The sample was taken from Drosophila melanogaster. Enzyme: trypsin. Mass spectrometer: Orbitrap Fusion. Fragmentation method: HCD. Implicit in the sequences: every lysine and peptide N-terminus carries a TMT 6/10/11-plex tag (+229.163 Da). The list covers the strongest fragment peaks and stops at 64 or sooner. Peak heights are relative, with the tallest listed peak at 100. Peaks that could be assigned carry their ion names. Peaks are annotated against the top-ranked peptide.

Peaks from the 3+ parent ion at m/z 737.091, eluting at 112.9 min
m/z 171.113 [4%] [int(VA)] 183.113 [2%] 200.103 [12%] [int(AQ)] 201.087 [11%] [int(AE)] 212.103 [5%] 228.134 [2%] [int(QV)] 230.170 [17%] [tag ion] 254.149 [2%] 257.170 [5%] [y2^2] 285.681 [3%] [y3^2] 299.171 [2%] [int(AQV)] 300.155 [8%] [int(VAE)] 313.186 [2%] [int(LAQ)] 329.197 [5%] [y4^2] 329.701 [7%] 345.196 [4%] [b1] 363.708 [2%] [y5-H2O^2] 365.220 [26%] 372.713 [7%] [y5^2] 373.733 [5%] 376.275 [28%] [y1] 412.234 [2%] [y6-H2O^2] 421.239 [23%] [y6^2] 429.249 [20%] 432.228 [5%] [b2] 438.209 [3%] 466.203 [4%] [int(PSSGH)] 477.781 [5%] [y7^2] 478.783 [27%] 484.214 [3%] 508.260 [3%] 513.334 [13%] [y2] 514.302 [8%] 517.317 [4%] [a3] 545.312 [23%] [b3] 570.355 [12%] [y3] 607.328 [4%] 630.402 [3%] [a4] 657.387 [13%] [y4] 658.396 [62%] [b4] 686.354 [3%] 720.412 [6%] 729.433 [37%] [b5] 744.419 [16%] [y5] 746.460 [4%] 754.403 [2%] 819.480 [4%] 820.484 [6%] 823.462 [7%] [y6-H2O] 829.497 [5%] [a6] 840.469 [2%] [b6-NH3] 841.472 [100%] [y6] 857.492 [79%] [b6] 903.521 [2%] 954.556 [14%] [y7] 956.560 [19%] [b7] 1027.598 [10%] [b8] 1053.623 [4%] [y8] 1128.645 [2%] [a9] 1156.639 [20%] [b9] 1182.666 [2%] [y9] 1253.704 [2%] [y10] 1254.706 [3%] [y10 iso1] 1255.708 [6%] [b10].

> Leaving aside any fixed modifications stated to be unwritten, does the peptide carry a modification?
No, none.

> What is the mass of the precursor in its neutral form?
From (m/z − 1.00728) × 3 we get 2208.251 Da.

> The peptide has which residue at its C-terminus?
K, lysine.

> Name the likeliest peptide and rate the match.
DSLLAQVAEVLPSSGHK [99%]

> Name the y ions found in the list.
y1, y2, y3, y4, y5, y6, y7, y8, y9 and y10.

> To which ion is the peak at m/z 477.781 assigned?
m/z 477.781 = y7^2; the last 7 residues (LPSSGHK), charge 2+.

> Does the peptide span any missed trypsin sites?
Count: 0.